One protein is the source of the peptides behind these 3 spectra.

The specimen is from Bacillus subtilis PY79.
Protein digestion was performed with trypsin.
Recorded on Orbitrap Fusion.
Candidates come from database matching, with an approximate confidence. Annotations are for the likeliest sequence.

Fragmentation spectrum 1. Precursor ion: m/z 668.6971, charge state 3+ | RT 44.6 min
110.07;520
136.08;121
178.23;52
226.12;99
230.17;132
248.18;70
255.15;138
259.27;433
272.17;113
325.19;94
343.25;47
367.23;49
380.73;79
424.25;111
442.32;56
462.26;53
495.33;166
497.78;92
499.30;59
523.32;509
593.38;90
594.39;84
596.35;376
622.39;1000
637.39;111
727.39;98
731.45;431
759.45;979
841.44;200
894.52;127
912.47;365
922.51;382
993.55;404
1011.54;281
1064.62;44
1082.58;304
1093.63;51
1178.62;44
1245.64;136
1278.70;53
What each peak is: 110.07: H immonium, 136.08: Y immonium, 226.12: int. PGA, 230.17: cleaved tag, 255.15: y2-NH3, 272.17: y2, 325.19: int. PGAV, 367.23: b1, 424.25: b2, 495.33: a3, 499.30: y5, 523.32: b3, 594.39: a4, 596.35: y6, 622.39: b4, 727.39: y7, 731.45: a5, 759.45: b5, 841.44: y8, 894.52: a6, 912.47: y9, 922.51: b6, 993.55: b7, 1011.54: y10, 1082.58: y11, 1245.64: y12
Candidates, best first:
1) [TMT6plex]-HGVVHYAVANMPGAVPR, 0.99

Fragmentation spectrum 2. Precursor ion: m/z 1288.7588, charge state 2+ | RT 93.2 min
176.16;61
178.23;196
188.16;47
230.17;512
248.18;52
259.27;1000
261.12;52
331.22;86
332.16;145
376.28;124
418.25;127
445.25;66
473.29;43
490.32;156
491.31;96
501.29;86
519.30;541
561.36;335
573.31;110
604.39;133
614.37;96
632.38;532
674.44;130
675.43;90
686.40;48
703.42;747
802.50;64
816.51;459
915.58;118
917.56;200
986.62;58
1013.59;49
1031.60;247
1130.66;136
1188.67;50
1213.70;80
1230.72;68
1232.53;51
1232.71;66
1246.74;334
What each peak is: 230.17: cleaved tag, 261.12: int. PY, 331.22: b1, 332.16: int. PYA, 376.28: y1, 418.25: b2, 445.25: int. PYAL, 473.29: y2-NH3, 490.32: y2, 491.31: a3, 501.29: b3-H2O, 519.30: b3, 561.36: y3, 573.31: int. PYALQ, 604.39: a4, 614.37: b4-H2O, 632.38: b4, 674.44: y4, 703.42: b5, 802.50: y5, 816.51: b6, 915.58: y6, 917.56: b7, 986.62: y7, 1013.59: b8-H2O, 1031.60: b8, 1130.66: b9, 1213.70: b10-H2O, 1246.74: y9
Candidates, best first:
1) [TMT6plex]-TSTIALTNVTVPYALQIANK[TMT6plex], 0.99

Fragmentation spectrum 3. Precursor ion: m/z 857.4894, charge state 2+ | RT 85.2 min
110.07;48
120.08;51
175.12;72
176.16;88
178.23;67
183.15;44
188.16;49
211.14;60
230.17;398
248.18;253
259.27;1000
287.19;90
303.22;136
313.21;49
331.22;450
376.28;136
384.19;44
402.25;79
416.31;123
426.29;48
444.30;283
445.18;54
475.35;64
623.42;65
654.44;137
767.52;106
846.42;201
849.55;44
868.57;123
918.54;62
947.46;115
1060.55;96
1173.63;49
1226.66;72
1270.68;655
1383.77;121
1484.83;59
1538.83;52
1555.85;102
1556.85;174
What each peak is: 175.12: y1, 183.15: int. LP-CO, 211.14: int. LP, 230.17: cleaved tag, 303.22: a1, 331.22: b1, 402.25: y4, 416.31: a2, 426.29: b2-H2O, 444.30: b2, 445.18: int. PMSE, 654.44: b4, 767.52: b5, 846.42: y8, 868.57: b6, 947.46: y9, 1060.55: y10, 1173.63: y11, 1270.68: y12, 1383.77: y13
Candidates, best first:
1) [TMT6plex]-TLPLLTPMSEVAGR, 0.99

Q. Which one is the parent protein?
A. Alanine dehydrogenase (ald, Q08352).

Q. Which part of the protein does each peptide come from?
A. TLPLLTPMSEVAGR (124-137), HGVVHYAVANMPGAVPR (290-306), TSTIALTNVTVPYALQIANK (307-326).

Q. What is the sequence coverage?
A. 51 of 378 residues (13%).